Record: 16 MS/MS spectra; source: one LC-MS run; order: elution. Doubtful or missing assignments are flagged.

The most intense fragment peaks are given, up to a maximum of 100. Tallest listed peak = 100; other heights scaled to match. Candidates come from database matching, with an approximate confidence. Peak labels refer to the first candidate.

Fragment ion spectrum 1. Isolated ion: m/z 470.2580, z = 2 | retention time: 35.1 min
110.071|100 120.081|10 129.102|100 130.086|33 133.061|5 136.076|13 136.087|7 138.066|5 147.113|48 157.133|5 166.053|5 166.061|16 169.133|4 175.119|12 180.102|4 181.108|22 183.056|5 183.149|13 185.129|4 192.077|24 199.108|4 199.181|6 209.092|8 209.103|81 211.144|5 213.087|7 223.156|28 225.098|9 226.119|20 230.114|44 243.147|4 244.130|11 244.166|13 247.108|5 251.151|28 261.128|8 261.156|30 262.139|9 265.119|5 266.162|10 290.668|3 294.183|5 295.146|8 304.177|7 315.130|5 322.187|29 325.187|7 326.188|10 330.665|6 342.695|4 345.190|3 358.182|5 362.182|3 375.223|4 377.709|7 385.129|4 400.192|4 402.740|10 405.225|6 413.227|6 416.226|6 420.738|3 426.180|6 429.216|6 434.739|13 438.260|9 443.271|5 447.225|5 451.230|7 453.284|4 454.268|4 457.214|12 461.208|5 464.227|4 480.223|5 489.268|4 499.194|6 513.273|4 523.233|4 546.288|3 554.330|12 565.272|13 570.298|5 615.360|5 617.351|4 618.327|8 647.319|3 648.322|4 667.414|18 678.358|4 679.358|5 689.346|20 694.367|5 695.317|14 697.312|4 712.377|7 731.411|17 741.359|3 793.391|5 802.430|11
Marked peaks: 147.113 y1, 261.156 y2, 618.327 y5, 731.411 y6, 434.739 y7 2+, 209.103 b2, 322.187 b3, 679.358 b6, 129.102 y1-H2O, 130.086 y1-NH3, 243.147 y2-H2O, 244.130 y2-NH3, 453.284 y4-H2O, 454.268 y4-NH3, 554.330 y5-CH4SO, 667.414 y6-CH4SO, 402.740 y7-CH4SO 2+, 304.177 b3-H2O, 405.225 b4-CH4SO, 615.360 b6-CH4SO, 181.108 a2, 438.260 prec-CH4SO 2+, 325.187 internal PIN, 358.182 internal LM[+15.9949]P, 110.071 H immonium
Putative peptide: AHLM[+15.9949]PINK
Confidence: secure, 99%
Bonds covered: 5 of 7; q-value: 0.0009
Further peaks fit a co-eluting peptide: HLAENLDK, 2+, precursor 470.25. Ions: 251.151 b2, 262.139 y2, 375.223 y3, 451.230 b4, 489.268 y4, 565.272 b5, 678.358 b6, 689.346 y6, 802.430 y7

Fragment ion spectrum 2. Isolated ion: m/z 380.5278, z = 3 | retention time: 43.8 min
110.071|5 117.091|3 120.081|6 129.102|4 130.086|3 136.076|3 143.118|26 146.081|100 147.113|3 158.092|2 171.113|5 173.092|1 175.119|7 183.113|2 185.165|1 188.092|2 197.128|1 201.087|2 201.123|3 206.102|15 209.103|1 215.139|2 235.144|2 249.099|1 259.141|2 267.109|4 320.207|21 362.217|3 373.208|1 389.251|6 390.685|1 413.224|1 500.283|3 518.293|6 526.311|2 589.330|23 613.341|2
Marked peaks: 175.119 y1, 158.092 y1-NH3, 390.685 y6-H2O 2+, 201.123 a2, 110.071 H immonium
Putative peptide: EVIEELHDR
Confidence: uncertain, 60%

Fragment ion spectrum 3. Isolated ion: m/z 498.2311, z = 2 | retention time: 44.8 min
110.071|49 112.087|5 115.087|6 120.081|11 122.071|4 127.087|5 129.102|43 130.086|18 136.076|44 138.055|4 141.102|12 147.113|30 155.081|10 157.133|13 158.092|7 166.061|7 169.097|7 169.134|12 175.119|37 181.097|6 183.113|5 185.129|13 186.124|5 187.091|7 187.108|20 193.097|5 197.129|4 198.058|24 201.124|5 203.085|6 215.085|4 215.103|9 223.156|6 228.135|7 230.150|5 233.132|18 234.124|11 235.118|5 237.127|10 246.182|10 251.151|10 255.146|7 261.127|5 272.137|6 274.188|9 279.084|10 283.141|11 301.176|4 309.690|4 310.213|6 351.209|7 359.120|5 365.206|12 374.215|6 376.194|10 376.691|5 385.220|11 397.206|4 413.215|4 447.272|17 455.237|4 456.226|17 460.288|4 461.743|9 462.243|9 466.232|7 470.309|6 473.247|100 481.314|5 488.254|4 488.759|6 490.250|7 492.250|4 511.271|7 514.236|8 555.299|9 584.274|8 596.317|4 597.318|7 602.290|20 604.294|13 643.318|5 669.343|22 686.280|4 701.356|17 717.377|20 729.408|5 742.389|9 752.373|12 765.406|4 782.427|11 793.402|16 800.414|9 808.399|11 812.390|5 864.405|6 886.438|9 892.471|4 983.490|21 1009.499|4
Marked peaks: 147.113 y1, 246.182 y2, 490.250 y4, 604.294 y5, 717.377 y6, 864.405 y7, 279.084 b2, 129.102 y1-H2O, 130.086 y1-NH3, 800.414 y7-CH4SO, 215.085 b2-CH4SO, 686.280 b6-CH4SO, 466.232 prec-CH4SO 2+
Putative peptide: MM[+15.9949]INDEVK
Confidence: uncertain, 55%
Could also be: M[+15.9949]MINDEVK (outside chance, 35%)
The site of the modification is ambiguous.
Further peaks fit a co-eluting peptide: M[+15.9949]IIHPGQVEPSNR, 3+, precursor 498.59. Ions: 175.119 y1, 261.127 b2, 376.194 y3, 473.247 y4, 511.271 b4, 602.290 y5, 701.356 y6, 793.402 b7, 886.438 y8, 892.471 b8, 983.490 y9

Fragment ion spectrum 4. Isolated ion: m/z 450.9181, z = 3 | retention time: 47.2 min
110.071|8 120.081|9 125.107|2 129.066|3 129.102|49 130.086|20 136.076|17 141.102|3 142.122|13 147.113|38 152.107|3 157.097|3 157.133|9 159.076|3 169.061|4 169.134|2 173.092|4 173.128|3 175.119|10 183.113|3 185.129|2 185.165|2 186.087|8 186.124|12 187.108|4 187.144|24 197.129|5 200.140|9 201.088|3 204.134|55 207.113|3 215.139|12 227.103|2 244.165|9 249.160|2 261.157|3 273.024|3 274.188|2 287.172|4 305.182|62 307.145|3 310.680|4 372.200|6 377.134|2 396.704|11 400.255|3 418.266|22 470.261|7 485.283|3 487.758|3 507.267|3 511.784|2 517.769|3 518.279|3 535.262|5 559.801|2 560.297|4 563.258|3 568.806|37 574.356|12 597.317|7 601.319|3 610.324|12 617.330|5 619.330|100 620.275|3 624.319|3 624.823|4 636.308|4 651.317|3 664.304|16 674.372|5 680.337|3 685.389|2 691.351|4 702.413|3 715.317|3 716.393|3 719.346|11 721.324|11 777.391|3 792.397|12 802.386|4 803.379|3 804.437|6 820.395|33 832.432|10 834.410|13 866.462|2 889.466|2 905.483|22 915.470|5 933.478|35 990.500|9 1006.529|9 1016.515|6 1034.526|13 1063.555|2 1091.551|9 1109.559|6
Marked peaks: 147.113 y1, 204.134 y2, 305.182 y3, 418.266 y4, 574.356 y6, 866.462 y8, 511.784 y9 2+, 568.806 y10 2+, 619.330 y11 2+, 215.139 b2, 485.283 b4, 777.391 b6, 834.410 b7, 933.478 b8, 129.102 y1-H2O, 130.086 y1-NH3, 186.124 y2-H2O, 187.108 y2-NH3, 287.172 y3-H2O, 400.255 y4-H2O, 685.389 y7-H2O, 559.801 y10-H2O 2+, 560.297 y10-NH3 2+, 610.324 y11-H2O 2+, 197.129 b2-H2O, 915.470 b8-H2O, 187.144 a2, 905.483 a8, 157.097 internal GV, 159.076 internal TG, 372.200 internal TNR, 535.262 internal TNRY, 563.258 internal NRYE, 136.076 Y immonium
Putative peptide: ITNRYEGVLTGK
Confidence: secure, 99%
Bonds covered: 10 of 11; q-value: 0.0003

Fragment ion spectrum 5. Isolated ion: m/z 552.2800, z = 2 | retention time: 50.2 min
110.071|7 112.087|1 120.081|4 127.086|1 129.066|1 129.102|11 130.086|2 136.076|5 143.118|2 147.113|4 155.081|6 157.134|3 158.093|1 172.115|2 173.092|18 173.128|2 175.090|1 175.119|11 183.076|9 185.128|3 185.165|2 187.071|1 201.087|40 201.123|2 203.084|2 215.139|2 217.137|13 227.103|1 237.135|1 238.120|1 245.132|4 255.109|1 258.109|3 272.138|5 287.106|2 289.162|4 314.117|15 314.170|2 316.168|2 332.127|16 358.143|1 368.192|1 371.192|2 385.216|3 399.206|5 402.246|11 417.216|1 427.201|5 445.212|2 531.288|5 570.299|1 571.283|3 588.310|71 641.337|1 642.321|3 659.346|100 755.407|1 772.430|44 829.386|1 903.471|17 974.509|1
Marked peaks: 175.119 y1, 289.162 y2, 402.246 y3, 531.288 y4, 588.310 y5, 659.346 y6, 772.430 y7, 903.471 y8, 974.509 y9, 201.087 b2, 332.127 b3, 445.212 b4, 158.093 y1-NH3, 272.138 y2-NH3, 385.216 y3-NH3, 570.299 y5-H2O, 571.283 y5-NH3, 641.337 y6-H2O, 642.321 y6-NH3, 755.407 y7-NH3, 183.076 b2-H2O, 314.117 b3-H2O, 427.201 b4-H2O, 173.092 a2, 417.216 a4, 129.066 internal AG, 157.134 internal LA-CO, 175.090 internal AM-CO, 185.128 internal LA, 187.071 internal GE, 203.084 internal AM, 217.137 internal ML-CO, 245.132 internal ML, 258.109 internal AGE, 316.168 internal AML, 371.192 internal LAGE, 112.087 R-NH3 immonium
Putative peptide: EAMLAGEINR
Confidence: secure, 99%
Bonds covered: 9 of 9; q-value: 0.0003

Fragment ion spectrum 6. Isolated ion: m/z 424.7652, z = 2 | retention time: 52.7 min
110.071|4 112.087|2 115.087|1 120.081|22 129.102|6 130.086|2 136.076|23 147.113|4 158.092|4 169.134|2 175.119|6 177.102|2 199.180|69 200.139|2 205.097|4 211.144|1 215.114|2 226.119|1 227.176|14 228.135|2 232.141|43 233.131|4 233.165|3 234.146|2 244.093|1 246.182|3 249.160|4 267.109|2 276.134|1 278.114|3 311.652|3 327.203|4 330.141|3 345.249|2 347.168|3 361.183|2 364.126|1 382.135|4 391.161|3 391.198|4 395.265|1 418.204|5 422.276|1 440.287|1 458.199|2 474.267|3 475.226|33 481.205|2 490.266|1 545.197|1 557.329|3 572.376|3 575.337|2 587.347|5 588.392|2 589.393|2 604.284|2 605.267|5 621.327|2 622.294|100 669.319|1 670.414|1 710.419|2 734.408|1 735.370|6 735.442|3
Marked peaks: 147.113 y1, 246.182 y2, 345.249 y3, 572.376 y5, 735.442 y6, 391.198 b3, 129.102 y1-H2O, 130.086 y1-NH3, 249.160 a2, 136.076 Y immonium
Putative peptide: IYNIVVK
Confidence: probable, 90%
Bonds covered: 6 of 6; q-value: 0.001
Further peaks fit a co-eluting peptide: LIFGADGR, 2+, precursor 424.73. Ions: 175.119 y1, 227.176 b2, 232.141 y2, 347.168 y3, 418.204 y4, 475.226 y5, 622.294 y6

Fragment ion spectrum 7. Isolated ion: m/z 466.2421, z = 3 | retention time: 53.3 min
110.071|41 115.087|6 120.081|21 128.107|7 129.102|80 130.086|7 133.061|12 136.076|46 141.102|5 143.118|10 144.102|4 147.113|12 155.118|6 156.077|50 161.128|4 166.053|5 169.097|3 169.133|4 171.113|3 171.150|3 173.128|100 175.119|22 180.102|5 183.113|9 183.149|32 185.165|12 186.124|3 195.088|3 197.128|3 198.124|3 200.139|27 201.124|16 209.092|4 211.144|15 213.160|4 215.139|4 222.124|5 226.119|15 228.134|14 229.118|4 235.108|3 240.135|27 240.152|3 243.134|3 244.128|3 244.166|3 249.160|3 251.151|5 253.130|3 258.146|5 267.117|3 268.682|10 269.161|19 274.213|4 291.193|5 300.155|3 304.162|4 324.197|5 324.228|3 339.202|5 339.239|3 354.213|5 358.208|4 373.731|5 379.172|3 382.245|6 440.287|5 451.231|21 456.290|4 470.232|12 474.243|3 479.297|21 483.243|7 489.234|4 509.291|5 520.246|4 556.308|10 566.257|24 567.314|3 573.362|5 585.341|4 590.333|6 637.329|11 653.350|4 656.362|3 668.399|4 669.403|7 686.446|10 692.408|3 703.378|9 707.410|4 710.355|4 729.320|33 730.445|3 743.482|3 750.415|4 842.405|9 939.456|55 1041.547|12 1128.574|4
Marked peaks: 175.119 y1, 304.162 y2, 451.231 y3, 226.119 y3 2+, 566.257 y4, 729.320 y5, 842.405 y6, 939.456 y7, 470.232 y7 2+, 201.124 b2, 668.399 b6, 183.113 b2-H2O, 173.128 a2, 339.239 internal KPI, 489.234 internal PIYD, 120.081 F immonium, 136.076 Y immonium
Putative peptide: SIEKPIYDFER
Confidence: secure, 99%
Bonds covered: 8 of 10; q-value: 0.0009

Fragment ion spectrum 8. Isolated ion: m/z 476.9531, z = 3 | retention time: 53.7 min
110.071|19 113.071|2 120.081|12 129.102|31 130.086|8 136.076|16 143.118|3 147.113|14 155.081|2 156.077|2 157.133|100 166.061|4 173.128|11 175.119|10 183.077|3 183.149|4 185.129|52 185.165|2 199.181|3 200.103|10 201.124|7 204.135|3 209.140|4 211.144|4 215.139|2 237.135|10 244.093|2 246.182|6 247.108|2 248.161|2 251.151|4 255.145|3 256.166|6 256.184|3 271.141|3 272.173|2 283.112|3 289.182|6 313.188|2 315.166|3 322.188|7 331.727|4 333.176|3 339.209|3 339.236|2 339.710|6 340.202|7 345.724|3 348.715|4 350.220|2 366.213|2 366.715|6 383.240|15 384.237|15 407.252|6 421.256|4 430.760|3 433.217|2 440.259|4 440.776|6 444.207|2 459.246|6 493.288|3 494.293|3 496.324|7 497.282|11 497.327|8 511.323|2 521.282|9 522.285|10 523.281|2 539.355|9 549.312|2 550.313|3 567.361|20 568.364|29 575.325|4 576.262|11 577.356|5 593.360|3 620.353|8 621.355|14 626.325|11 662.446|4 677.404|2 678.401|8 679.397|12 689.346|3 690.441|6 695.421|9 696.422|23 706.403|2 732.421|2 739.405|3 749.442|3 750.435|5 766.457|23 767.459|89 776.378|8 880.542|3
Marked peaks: 175.119 y1, 272.173 y2, 440.259 y4, 497.282 y5, 626.325 y6, 739.405 y7, 407.252 b3, 577.356 b5, 289.182 b5 2+, 690.441 b6, 345.724 b6 2+, 255.145 y2-NH3, 662.446 a6, 110.071 H immonium
Putative peptide: RIHIGLIEGPAPR
Confidence: probable, 90%
Bonds covered: 8 of 12; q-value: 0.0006

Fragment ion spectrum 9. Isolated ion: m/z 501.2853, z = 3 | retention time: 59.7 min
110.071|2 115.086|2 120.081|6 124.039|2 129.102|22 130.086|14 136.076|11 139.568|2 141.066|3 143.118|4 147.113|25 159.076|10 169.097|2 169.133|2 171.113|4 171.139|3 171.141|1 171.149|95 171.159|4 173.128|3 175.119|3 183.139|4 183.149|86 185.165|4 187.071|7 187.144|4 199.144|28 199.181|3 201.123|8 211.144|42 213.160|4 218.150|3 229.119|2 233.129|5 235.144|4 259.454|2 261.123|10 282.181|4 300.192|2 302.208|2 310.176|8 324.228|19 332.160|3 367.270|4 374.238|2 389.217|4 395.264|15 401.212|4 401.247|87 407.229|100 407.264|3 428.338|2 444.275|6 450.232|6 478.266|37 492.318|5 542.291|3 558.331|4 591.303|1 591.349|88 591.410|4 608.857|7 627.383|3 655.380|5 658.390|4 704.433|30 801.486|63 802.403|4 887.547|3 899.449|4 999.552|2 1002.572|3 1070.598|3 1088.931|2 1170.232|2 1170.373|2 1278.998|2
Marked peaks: 147.113 y1, 218.150 y2, 374.238 y4, 887.547 y8, 444.275 y8 2+, 1002.572 y9, 558.331 y10 2+, 608.857 y11 2+, 658.390 y12 2+, 187.071 b2, 129.102 y1-H2O, 130.086 y1-NH3, 201.123 y2-NH3, 300.192 y3-NH3, 159.076 a2, 120.081 F immonium
Putative peptide: GEVTLDFRPIGVAK
Confidence: probable, 90%
Bonds covered: 8 of 13; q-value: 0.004

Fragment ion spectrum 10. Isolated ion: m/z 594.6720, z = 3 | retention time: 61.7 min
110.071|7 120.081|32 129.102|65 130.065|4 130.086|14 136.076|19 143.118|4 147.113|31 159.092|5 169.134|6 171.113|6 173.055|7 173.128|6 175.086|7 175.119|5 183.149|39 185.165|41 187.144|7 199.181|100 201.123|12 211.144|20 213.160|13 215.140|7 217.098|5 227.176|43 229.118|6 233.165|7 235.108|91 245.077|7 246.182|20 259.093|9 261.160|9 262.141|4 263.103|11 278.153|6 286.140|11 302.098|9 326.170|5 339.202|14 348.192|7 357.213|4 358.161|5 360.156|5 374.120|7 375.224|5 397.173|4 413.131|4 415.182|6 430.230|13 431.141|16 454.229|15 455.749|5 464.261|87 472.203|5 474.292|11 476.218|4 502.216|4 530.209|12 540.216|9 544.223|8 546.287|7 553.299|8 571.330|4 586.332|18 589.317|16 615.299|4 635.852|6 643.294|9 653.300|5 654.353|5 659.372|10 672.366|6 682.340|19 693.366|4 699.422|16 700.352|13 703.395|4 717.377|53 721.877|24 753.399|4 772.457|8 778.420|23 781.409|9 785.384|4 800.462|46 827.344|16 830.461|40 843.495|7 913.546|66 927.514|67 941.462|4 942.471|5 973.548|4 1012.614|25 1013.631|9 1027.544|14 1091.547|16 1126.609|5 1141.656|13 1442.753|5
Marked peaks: 147.113 y1, 262.141 y2, 430.230 y4, 586.332 y5, 800.462 y7, 913.546 y8, 1012.614 y9, 1141.656 y10, 571.330 y10 2+, 635.852 y11 2+, 693.366 y12 2+, 1442.753 y13, 721.877 y13 2+, 778.420 y14 2+, 227.176 b2, 129.102 y1-H2O, 130.086 y1-NH3, 199.181 a2, 286.140 internal IGD, 302.098 internal GDE, 358.161 internal EEV, 374.120 internal DEE, 415.182 internal IGDE, 431.141 internal GDEE
Putative peptide: LIIGDEEVLTIRPADK
Confidence: secure, 99%
Bonds covered: 12 of 15; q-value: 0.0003
Further peaks fit a co-eluting peptide: DFPLQDVEVK, 2+, precursor 595.31. Ions: 246.182 y2, 263.103 b2, 360.156 b3, 375.224 y3, 474.292 y4, 589.317 y5, 717.377 y6, 830.461 y7, 927.514 y8

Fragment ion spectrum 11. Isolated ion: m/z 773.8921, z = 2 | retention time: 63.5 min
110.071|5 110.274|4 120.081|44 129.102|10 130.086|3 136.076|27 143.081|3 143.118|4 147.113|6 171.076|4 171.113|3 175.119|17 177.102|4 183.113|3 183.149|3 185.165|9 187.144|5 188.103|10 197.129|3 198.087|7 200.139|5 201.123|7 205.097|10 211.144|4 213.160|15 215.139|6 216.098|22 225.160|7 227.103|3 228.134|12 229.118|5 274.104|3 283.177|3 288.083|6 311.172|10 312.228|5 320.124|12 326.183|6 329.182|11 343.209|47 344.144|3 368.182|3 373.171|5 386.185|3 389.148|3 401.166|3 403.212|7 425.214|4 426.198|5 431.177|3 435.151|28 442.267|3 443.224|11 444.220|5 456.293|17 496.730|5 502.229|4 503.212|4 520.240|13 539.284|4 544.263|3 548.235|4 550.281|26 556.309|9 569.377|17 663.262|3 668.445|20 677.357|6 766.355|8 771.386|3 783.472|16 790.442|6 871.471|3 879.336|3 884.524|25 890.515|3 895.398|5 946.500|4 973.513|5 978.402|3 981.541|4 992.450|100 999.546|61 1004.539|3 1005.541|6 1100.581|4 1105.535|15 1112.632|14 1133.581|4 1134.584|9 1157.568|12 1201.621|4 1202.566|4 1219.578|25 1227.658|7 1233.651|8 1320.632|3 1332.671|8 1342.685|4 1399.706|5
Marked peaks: 175.119 y1, 343.209 y3, 456.293 y4, 569.377 y5, 668.445 y6, 783.472 y7, 884.524 y8, 999.546 y9, 1112.632 y10, 1227.658 y11, 1342.685 y12, 1399.706 y13, 205.097 b2, 320.124 b3, 435.151 b4, 548.235 b5, 663.262 b6, 879.336 b8, 978.402 b9, 326.183 y3-NH3, 981.541 y9-H2O, 177.102 a2, 520.240 a5, 288.083 internal GDD, 344.144 internal DDI, 401.166 internal GDDI, 431.177 internal DTDV, 120.081 F immonium
Putative peptide: FGDDIDTDVIIPAR
Confidence: secure, 99%
Bonds covered: 12 of 13; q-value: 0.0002
Further peaks fit a co-eluting peptide: VLVVEDVITTGGSVR, 2+, precursor 772.44. Ions: 213.160 b2, 312.228 b3, 677.357 y7, 790.442 y8, 1004.539 y10, 1133.581 y11

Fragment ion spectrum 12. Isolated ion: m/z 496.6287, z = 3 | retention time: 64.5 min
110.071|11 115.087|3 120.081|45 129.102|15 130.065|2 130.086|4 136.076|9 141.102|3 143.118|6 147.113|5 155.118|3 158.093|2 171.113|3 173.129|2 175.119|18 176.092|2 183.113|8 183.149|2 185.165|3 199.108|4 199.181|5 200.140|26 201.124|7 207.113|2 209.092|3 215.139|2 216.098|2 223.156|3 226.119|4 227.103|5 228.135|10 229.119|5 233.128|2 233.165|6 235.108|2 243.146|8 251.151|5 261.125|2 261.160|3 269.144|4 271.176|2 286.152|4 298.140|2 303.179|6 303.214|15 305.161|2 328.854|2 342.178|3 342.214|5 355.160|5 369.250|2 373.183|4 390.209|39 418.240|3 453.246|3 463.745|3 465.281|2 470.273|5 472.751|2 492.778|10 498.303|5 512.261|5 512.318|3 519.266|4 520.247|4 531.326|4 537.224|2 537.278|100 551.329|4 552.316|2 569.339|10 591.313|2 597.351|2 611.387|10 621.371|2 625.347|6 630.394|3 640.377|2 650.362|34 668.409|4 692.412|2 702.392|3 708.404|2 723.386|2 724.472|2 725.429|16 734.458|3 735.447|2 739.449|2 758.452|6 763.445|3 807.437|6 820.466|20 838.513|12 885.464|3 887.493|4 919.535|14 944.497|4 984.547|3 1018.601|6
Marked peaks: 175.119 y1, 303.179 y2, 390.209 y3, 537.278 y4, 269.144 y4 2+, 650.362 y5, 763.445 y6, 820.466 y7, 919.535 y8, 1018.601 y9, 228.135 b2, 342.178 b3, 470.273 b4, 569.339 b5, 668.409 b6, 725.429 b7, 838.513 b8, 158.093 y1-NH3, 286.152 y2-NH3, 373.183 y3-NH3, 519.266 y4-H2O, 520.247 y4-NH3, 453.246 b4-NH3, 551.329 b5-H2O, 552.316 b5-NH3, 708.404 b7-NH3, 200.140 a2, 143.118 internal GL-CO, 171.113 internal GL, 207.113 internal FS-CO, 216.098 internal SQ, 233.165 internal IF-CO, 235.108 internal FS, 243.146 internal NK, 261.160 internal IF, 342.214 internal NKV, 369.250 internal VVGL, 120.081 F immonium
Putative peptide: NINKVVGLIFSQR
Confidence: secure, 99%
Bonds covered: 11 of 12; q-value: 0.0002

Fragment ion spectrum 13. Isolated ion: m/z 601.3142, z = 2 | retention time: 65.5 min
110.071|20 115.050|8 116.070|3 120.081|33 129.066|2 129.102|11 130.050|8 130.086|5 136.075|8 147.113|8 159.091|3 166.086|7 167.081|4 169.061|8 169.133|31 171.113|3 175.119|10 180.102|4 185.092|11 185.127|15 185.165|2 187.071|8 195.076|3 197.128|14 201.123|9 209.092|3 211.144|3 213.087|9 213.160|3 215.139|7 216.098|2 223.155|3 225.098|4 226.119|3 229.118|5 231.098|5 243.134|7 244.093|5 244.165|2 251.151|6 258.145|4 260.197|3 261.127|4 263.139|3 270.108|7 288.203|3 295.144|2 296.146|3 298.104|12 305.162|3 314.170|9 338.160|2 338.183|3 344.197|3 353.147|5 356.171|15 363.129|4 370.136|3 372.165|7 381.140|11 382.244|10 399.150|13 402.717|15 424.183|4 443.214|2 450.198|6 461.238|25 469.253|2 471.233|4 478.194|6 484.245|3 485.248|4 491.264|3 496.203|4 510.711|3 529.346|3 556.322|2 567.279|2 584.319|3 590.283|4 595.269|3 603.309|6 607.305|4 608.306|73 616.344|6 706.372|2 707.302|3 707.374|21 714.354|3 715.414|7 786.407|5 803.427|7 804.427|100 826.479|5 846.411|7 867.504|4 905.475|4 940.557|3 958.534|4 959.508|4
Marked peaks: 175.119 y1, 288.203 y2, 603.309 y5, 846.411 y7, 243.134 b2, 215.139 a2, 159.091 W immonium
Putative peptide: ELLGWADEIR
Confidence: probable, 90%
Bonds covered: 5 of 9; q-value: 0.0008

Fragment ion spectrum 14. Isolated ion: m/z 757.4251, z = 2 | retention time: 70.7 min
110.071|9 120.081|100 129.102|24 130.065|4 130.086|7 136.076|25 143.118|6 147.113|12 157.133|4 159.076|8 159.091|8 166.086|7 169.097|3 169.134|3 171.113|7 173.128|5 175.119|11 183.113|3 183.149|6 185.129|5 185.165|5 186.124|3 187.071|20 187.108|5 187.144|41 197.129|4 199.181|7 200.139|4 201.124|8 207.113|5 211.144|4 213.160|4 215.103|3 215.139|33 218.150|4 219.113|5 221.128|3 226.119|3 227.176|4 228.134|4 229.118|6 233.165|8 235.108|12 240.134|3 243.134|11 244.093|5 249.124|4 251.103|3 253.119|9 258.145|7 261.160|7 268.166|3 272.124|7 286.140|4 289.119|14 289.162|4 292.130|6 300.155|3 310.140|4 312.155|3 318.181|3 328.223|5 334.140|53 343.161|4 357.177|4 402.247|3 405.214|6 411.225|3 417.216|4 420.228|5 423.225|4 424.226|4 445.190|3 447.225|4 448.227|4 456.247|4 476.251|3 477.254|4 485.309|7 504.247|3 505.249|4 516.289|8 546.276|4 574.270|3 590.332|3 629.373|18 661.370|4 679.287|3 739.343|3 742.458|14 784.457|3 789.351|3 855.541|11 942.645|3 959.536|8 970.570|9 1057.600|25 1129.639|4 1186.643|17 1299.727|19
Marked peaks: 147.113 y1, 218.150 y2, 420.228 y4, 590.332 y6, 661.370 y7, 959.536 y10, 1129.639 y12, 272.124 b3, 456.247 b5, 129.102 y1-H2O, 130.086 y1-NH3, 200.139 y2-H2O, 201.124 y2-NH3, 516.289 y5-NH3
Putative peptide: GDVLAVAQVAGIMAAK
Confidence: probable, 90%
Bonds covered: 9 of 15; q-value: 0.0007
Further peaks fit a co-eluting peptide: AGVEEGM[+15.9949]VPGGGTVLIDAIPAVAK, 3+, precursor 756.40. Ions: 228.134 b3, 357.177 b4, 485.309 y5, 784.457 y8

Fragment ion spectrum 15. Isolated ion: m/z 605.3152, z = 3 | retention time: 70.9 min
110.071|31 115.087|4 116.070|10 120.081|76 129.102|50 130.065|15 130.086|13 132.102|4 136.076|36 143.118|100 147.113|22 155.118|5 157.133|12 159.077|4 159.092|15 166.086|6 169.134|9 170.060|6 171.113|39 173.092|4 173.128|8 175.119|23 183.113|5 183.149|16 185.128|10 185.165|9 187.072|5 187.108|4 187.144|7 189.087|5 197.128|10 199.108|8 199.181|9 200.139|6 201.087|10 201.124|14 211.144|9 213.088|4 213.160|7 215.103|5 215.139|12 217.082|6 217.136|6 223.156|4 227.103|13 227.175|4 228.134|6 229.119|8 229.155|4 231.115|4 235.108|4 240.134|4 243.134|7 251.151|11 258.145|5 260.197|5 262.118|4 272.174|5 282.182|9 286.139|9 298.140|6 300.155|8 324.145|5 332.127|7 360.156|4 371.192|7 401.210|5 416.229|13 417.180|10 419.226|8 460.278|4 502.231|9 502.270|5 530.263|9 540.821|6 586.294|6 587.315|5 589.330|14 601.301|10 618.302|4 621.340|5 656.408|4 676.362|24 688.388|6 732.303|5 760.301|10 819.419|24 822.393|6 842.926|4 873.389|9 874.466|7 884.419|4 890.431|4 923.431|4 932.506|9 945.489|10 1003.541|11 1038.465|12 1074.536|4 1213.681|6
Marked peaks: 147.113 y1, 460.278 y4, 589.330 y5, 688.388 y6, 874.466 y8, 945.489 y9, 1074.536 y10, 586.294 y11 2+, 417.180 b4, 530.263 b5, 129.102 y1-H2O, 130.086 y1-NH3, 258.145 y2-H2O, 502.270 a5
Putative peptide: MGIDIIPEAGEVEALEK
Confidence: probable, 90%
Bonds covered: 10 of 16; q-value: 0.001

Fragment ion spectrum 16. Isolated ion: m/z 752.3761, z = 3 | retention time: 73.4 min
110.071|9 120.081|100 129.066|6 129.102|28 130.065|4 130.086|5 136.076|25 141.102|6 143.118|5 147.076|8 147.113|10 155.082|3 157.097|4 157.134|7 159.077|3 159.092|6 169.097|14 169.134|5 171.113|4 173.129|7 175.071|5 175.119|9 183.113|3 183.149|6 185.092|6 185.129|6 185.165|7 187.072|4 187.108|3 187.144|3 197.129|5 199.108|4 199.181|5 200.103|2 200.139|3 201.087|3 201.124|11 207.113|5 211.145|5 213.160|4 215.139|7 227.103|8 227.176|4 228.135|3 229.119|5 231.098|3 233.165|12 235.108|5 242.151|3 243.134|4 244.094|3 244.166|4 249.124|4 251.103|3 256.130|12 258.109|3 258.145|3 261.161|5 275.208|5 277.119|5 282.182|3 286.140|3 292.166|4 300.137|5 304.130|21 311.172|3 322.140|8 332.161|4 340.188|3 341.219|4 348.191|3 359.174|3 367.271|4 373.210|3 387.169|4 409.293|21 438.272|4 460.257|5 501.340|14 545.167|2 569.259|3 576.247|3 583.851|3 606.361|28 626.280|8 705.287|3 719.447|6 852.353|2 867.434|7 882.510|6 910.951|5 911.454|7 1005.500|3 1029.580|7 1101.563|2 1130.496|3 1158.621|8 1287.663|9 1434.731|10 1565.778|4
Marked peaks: 147.113 y1, 275.208 y2, 438.272 y3, 606.361 y5, 719.447 y6, 882.510 y7, 1029.580 y8, 1158.621 y9, 1287.663 y10, 1434.731 y11, 1565.778 y12, 867.434 y14 2+, 910.951 y15 2+, 175.071 b2, 322.140 b3, 129.102 y1-H2O, 130.086 y1-NH3, 304.130 b3-H2O, 147.076 a2, 141.102 internal PA-CO, 157.097 internal SP-CO, 169.097 internal PA, 173.129 internal IS-CO, 183.113 internal IS-H2O, 183.149 internal LP-CO, 185.092 internal SP, 201.124 internal IS, 207.113 internal SF-CO, 211.145 internal LP, 233.165 internal FI-CO, 235.108 internal SF, 249.124 internal FE-CO, 256.130 internal SPA, 261.161 internal FI, 277.119 internal FE, 282.182 internal LPA, 292.166 internal YK, 300.137 internal PAM, 332.161 internal PAY, 348.191 internal SFI, 387.169 internal SPAM, 460.257 internal PAYK, 576.247 internal PAMFE, 705.287 internal PAMFEE, 120.081 F immonium, 136.076 Y immonium, 911.454 y15 2+ iso1
Putative peptide: SSFISPAMFEEFYLPAYKK
Confidence: secure, 99%
Bonds covered: 15 of 18; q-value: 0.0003

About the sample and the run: enzyme=trypsin. Instrument = Orbitrap Exploris 480; fragmentation = HCD.